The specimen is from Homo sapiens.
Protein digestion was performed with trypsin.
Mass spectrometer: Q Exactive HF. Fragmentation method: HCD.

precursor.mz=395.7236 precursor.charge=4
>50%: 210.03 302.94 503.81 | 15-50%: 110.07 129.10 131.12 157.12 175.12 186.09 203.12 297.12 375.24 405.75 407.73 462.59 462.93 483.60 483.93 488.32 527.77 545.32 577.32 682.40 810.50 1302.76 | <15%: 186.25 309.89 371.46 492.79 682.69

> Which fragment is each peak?
m/z 110.07: immonium H
m/z 175.12: y1
m/z 375.24: y3
m/z 405.75: y7^2+
m/z 488.32: y4
m/z 503.81: y9^2+
m/z 577.32: y10^2+
m/z 682.40: y6
m/z 810.50: y7

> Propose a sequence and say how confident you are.
LQGQM[Oxidation]PVKGHISIR
Estimated probability: 0.99

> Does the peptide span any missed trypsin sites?
1 (after K8).

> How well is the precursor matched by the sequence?
That is an error of -0.7 ppm, since the calculated m/z is 395.7239.

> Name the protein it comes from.
Histone acetyltransferase KAT6A (KAT6A, Q92794), residues 1845 to 1858.